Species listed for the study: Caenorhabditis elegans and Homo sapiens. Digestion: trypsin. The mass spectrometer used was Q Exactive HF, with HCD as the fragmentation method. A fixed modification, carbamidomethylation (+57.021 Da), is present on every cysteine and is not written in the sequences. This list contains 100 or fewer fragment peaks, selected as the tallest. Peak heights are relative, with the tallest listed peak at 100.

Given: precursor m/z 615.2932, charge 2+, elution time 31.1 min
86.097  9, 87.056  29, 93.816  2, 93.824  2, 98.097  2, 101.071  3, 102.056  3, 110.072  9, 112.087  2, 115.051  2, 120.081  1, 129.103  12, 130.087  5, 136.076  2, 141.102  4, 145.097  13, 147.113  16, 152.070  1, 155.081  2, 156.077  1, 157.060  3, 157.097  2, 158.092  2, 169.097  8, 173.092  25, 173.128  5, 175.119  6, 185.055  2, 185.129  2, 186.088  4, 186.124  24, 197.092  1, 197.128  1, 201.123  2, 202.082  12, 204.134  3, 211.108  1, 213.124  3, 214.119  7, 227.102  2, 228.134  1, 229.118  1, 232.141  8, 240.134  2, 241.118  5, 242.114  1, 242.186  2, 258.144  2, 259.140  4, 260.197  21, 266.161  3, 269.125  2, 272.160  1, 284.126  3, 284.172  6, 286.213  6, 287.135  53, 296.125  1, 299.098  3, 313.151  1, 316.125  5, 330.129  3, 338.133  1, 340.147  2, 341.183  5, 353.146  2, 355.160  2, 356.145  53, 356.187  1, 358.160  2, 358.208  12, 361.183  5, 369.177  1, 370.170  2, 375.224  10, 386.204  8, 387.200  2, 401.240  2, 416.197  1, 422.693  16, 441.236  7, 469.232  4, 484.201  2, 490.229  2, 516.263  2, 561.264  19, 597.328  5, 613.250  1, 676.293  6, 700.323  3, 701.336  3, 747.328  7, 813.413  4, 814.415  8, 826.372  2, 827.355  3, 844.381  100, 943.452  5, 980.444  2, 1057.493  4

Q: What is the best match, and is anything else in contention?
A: {"TANVPADAEEGR": "99%"}

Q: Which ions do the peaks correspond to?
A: y8 = 844.381; b3 = 287.135; N immonium = 87.056; b2 = 173.092; int. NV-CO = 186.124; y5 = 561.264; y8^2 = 422.693; a2 = 145.097; a4 = 358.208; int. PA = 169.097; y2 = 232.141; b4 = 386.204; int. NV = 214.119; y7 = 747.328; y1 = 175.119; y6 = 676.293; y3 = 361.183; y9 = 943.452; int. PA-CO = 141.102; y10 = 1057.493; a3 = 259.140; int. AN = 186.088; int. PAD = 284.126; E immonium = 102.056; int. AEE = 330.129; y8-NH3 = 827.355; y8-H2O = 826.372; b3-H2O = 269.125; R-NH3 immonium = 112.087; int. PADA = 355.160; y4 = 490.229; y1-NH3 = 158.092; int. PADAE = 484.201; b2-H2O = 155.081; b4-NH3 = 369.177; int. VP = 197.128; int. PADAEE = 613.250

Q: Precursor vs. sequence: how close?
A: The calculated m/z is 615.2915, so the error is +2.8 ppm.